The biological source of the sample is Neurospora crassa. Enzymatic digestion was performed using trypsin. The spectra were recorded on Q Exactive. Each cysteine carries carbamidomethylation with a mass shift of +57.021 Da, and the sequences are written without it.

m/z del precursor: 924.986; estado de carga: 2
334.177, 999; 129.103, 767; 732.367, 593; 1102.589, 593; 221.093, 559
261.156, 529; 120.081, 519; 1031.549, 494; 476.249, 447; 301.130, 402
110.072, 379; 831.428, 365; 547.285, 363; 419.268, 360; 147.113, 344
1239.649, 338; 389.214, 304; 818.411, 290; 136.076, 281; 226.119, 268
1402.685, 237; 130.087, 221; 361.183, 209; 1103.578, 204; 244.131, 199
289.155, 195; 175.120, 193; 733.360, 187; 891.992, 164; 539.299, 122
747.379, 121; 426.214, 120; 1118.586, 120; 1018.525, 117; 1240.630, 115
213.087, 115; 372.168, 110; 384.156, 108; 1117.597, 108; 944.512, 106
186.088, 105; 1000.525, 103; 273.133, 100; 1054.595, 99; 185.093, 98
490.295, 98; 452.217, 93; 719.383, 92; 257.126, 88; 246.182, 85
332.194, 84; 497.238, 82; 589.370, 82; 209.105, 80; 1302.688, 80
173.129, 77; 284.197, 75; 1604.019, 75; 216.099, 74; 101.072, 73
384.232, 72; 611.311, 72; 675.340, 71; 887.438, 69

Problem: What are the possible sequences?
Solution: YGLIYHASLVGQASGANK
Chance of being right: 99%

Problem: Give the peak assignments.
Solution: 101.07 -> imm. Q | 110.07 -> imm. H | 129.10 -> y1-H2O | 130.09 -> y1-NH3 | 136.08 -> imm. Y | 147.11 -> y1 | 186.09 -> internal GQ | 209.11 -> internal HA | 216.10 -> internal ASG | 221.09 -> b2 | 244.13 -> y2-NH3 | 257.13 -> internal GQA | 261.16 -> y2 | 273.13 -> internal YH-CO | 284.20 -> internal GLI | 301.13 -> internal YH | 332.19 -> y3 | 334.18 -> b3 | 372.17 -> internal YHA | 389.21 -> y4 | 476.25 -> y5 | 547.29 -> y6 | 611.31 -> y13-H2O++ | 675.34 -> y7 | 719.38 -> a6 | 732.37 -> y8 | 747.38 -> b6 | 818.41 -> b7 | 831.43 -> y9 | 887.44 -> b8-H2O | 944.51 -> y10 | 1000.53 -> b9-H2O | 1018.53 -> b9 | 1031.55 -> y11 | 1102.59 -> y12 | 1117.60 -> b10 | 1239.65 -> y13 | 1302.69 -> b12 | 1402.69 -> y14

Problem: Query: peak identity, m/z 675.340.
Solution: Assignment for m/z 675.340: y7, i.e. the last 7 residues (QASGANK), charge 1+.

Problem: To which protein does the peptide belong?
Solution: Nucleolar protein 58 (nop-58, Q8X066), residues 341 to 358.

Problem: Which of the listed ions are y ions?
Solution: y1, y2, y3, y4, y5, y6, y7, y8, y9, y10, y11, y12, y13 and y14.

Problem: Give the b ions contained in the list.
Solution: b2, b3, b6, b7, b9, b10 and b12.